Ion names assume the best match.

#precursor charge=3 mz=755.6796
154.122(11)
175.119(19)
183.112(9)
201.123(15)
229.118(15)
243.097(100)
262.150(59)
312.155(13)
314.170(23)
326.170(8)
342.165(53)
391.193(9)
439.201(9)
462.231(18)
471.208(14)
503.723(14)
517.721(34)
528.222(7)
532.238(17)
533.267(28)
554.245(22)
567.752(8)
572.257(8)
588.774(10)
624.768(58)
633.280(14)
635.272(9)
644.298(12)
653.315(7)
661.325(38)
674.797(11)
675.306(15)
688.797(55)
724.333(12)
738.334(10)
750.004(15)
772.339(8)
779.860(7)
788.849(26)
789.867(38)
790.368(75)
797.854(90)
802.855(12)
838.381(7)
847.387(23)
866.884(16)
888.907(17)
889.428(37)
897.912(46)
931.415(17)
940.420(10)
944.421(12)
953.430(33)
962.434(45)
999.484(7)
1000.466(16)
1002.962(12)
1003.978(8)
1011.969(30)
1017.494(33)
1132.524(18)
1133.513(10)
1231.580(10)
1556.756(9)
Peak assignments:
mz,ion
175.119,y1 +R
262.150,y2 +S
391.193,y3 +E
462.231,y4 +A
533.267,y5 +A
661.325,y6 +Q
790.368,y7 +E
889.428,y8 +V
1017.494,y9 +Q
1132.524,y10 +D
1231.580,y11 +V
1556.756,y14 +PVE
1133.513,b10
644.298,y6-17
999.484,y9-18
1000.466,y9-17
750.004,precursor-17(3+)
326.170,internal PVE
ID: AEVET[+79.9663]VPVEVDQVEQAAESR
Estimated confidence: 0.90
Could also be: nothing close
PTMs: phosphorylation on T5
Chemical formula: C91H150N25O40P
Mass error: -1.8 ppm
Intensity explained: 29%
Cleavages seen: 12 of 19
Precursor neutral mass: 2264.017 Da
Residues the ladder does not order: A1-V6, P7-E9

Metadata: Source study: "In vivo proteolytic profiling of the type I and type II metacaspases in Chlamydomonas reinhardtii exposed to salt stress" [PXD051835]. Origin (species): Chlamydomonas reinhardtii. The sample: material: cells; extract: N-terminal peptides enriched by strong cation exchange; mix: wild type (light label) and metacaspase mutant (heavy label). The proteins were cleaved with trypsin. Setup: Q Exactive HF, HCD.